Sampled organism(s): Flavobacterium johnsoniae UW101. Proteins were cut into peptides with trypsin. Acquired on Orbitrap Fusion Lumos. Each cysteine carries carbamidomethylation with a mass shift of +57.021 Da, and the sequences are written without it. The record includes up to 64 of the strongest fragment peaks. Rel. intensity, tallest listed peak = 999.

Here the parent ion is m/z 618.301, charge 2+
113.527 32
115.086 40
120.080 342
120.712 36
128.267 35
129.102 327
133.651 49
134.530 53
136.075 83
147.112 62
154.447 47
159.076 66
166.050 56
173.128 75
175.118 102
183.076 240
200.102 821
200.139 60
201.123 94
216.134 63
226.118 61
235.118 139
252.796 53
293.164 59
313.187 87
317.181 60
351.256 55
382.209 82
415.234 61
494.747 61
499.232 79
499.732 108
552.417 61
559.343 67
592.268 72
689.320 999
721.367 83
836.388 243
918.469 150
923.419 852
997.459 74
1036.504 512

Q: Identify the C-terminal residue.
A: R, that is, arginine.

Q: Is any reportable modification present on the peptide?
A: No reportable modification.

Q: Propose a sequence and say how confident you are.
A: AQISFPSSEGGR (confidence 99%)

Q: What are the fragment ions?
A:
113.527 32 n/a
115.086 40 n/a
120.080 342 immonium F
120.712 36 n/a
128.267 35 n/a
129.102 327 n/a
133.651 49 n/a
134.530 53 n/a
136.075 83 n/a
147.112 62 n/a
154.447 47 n/a
159.076 66 n/a
166.050 56 n/a
173.128 75 int. IS-28
175.118 102 y1
183.076 240 b2-17
200.102 821 b2
200.139 60 n/a
201.123 94 int. IS
216.134 63 n/a
226.118 61 n/a
235.118 139 n/a
252.796 53 n/a
293.164 59 n/a
313.187 87 b3
317.181 60 n/a
351.256 55 n/a
382.209 82 b4-18
415.234 61 n/a
494.747 61 n/a
499.232 79 n/a
499.732 108 n/a
552.417 61 n/a
559.343 67 n/a
592.268 72 y6
689.320 999 y7
721.367 83 n/a
836.388 243 y8
918.469 150 n/a
923.419 852 y9
997.459 74 n/a
1036.504 512 y10

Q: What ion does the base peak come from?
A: m/z 689.320: y7, the last 7 residues (PSSEGGR), charge 1+.

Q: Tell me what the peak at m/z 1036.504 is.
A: That peak, m/z 1036.504, is y10: the last 10 residues (ISFPSSEGGR), charge 1+.

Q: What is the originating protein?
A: Alpha-2-macroglobulin domain protein (Fjoh_1529, A5FJR3), residues 1049 to 1060.

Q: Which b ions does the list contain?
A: b2 and b3.